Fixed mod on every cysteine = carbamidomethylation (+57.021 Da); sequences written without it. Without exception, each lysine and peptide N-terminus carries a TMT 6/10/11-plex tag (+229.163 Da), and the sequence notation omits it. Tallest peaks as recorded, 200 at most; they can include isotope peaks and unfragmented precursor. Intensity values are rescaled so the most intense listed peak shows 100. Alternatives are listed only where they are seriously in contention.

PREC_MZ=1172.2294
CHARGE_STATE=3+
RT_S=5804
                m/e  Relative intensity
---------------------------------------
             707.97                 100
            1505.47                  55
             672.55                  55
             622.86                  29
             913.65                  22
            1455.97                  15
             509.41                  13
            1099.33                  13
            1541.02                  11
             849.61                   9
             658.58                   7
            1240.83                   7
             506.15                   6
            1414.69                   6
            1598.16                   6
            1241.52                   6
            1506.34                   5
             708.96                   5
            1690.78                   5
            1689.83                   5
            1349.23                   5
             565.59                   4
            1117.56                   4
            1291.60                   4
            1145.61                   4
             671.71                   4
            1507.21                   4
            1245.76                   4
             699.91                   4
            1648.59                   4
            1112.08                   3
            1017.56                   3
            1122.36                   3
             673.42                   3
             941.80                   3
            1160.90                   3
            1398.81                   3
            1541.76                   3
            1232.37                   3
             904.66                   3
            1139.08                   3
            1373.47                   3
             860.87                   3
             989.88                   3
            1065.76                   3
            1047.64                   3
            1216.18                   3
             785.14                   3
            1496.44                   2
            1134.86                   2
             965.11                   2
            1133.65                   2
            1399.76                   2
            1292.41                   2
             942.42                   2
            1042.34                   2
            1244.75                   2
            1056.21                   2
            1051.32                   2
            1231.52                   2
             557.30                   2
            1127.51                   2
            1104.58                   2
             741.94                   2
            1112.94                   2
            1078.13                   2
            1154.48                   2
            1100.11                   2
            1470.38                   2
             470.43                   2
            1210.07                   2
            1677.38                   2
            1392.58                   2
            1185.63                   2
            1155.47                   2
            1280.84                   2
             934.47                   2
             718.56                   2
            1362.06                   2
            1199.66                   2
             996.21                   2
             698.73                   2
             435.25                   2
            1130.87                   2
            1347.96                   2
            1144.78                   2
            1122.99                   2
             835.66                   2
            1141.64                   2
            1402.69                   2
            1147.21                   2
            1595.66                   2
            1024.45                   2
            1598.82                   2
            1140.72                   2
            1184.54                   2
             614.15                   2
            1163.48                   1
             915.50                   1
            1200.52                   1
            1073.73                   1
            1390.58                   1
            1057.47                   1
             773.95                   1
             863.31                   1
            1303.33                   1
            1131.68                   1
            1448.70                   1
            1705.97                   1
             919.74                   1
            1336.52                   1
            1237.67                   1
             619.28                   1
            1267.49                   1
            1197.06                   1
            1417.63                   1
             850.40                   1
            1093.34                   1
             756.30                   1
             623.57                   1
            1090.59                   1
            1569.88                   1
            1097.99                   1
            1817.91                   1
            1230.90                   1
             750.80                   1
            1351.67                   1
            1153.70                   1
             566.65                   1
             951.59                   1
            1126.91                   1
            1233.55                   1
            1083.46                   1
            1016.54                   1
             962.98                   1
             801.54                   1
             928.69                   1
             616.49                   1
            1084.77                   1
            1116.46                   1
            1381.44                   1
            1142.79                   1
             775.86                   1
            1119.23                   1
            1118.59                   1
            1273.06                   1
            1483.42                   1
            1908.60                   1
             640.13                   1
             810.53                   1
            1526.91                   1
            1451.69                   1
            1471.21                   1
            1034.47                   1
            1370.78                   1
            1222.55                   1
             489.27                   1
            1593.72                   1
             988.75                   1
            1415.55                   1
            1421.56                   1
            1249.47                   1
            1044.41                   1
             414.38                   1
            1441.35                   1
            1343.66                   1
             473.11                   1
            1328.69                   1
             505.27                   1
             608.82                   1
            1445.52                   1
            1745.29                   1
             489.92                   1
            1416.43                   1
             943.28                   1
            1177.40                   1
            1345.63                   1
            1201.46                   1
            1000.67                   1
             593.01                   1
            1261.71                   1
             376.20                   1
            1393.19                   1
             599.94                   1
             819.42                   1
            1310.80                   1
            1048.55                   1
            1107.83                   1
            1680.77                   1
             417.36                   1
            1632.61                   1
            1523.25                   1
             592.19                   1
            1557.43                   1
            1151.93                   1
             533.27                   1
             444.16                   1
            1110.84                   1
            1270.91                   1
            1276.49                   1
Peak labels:
506.15  y5
1689.83  y16
1017.56  b8
509.41  b8^2+
1244.75  b10
622.86  b10^2+
672.55  b11^2+
1414.69  b12
707.97  b12^2+
849.61  b15^2+
913.65  b16^2+
1112.08  b20^2+
1291.60  b23^2+
1455.97  b26^2+
1505.47  b27^2+
1541.02  b28^2+
1145.61  y11-18
557.30  b3-17
1415.55  b12 iso1
1690.78  y16 iso1
Assignment: STRPGSSDINVAPGEQGPDQEETNTLVANTSN 99%
PTMs: only the fixed ones | Formula: C140[13C]4H233N42[15N]O59 | Calculated mass: 3513.6658 Da | Mass error: +0.2 ppm | Protein: Proton-coupled zinc antiporter SLC30A1 (SLC30A1, Q9Y6M5) | Location: 167-198 | Taxon: Homo sapiens | Precursor neutral mass: 3513.666 Da | Peptide ends: one end was not made by the enzyme | Order not shown by the fragments: S1-D8, I9-N10, P13-E15, G17-Q20, E21-T23, N24-L26, N29-N32

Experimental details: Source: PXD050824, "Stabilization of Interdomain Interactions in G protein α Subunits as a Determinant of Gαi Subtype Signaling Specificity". Organism: Homo sapiens. The digest was prepared with trypsin. Run on Orbitrap Fusion, fragmented with CID. The fragment scans are low resolution (about ±0.5 m/z).